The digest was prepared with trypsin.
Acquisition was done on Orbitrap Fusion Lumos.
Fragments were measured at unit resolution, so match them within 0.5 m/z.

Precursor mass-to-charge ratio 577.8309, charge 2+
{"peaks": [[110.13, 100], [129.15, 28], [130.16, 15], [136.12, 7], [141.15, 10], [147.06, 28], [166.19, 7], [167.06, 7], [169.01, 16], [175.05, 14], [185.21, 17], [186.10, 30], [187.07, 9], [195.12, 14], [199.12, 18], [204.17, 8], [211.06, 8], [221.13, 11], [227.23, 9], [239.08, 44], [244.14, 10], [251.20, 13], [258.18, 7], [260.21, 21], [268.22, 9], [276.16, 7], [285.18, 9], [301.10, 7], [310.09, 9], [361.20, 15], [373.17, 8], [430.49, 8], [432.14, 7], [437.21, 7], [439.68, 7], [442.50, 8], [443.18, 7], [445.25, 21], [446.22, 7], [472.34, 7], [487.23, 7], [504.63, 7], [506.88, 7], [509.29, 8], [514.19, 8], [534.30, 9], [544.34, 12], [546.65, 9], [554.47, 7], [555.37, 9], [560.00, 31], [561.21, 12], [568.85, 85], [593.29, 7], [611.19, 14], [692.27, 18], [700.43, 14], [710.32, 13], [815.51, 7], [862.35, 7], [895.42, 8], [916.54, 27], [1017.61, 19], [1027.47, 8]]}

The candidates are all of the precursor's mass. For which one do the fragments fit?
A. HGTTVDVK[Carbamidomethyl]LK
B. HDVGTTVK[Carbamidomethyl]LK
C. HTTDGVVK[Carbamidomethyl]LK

(C)
Matched b and y ions by option: 12 for A, 10 for B and 14 for C.

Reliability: 0.90
Assigned peaks: 129.15 [y1-H2O]; 147.06 [y1]; 211.06 [a2]; 221.13 [b2-H2O]; 239.08 [b2]; 260.21 [y2]; 437.21 [b4-H2O]; 445.25 [y3]; 446.22 [y3 isotope]; 509.29 [y9^2]; 544.34 [y4]; 568.85 [p-H2O^2]; 593.29 [b6-H2O]; 611.19 [b6]; 692.27 [b7-H2O]; 700.43 [y6]; 710.32 [b7]; 815.51 [y7]; 895.42 [b8]; 916.54 [y8]; 1017.61 [y9]